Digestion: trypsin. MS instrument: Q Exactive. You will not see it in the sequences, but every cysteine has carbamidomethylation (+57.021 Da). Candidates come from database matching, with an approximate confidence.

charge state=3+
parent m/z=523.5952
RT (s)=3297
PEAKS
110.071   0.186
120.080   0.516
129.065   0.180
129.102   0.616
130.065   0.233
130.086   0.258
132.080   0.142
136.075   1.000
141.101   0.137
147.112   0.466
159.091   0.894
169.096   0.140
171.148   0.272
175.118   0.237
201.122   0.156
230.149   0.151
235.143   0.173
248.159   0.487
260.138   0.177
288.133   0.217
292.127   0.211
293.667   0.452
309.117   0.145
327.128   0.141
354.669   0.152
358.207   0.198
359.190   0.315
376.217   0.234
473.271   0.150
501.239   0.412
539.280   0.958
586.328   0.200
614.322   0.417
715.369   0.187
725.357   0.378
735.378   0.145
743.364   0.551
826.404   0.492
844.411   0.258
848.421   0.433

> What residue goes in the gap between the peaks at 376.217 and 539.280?
The spacing comes out at 163.063. That corresponds to tyrosine (Y), residue mass 163.063.

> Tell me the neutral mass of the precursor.
The m/z less the proton mass (1.00728), all multiplied by 3, is 1567.764 Da.

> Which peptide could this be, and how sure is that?
  SQRELETWYQTK	very strong

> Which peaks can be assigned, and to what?
y1 (147.11), y2 (248.16), y3 (376.22), y4 (539.28), y5 (725.36), y6 (826.40), b4 (501.24), b5 (614.32), b6 (743.36), b7 (844.41), y1-H2O (129.10), y1-NH3 (130.09), y2-H2O (230.15), y3-H2O (358.21), y3-NH3 (359.19), y5-NH3^2 (354.67), a5 (586.33), a6 (715.37), internal TW-CO (260.14), internal TW (288.13), internal YQ (292.13), immonium Y (136.08), immonium W (159.09)

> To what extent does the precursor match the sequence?
Expected m/z 523.5950; deviation +0.4 ppm.

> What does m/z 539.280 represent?
m/z 539.280 is y4: the last 4 residues (YQTK), charge 1+.

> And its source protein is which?
Keratin, type I cytoskeletal 13-like (LOC115576003, A0A671WE89), residues 284 to 295.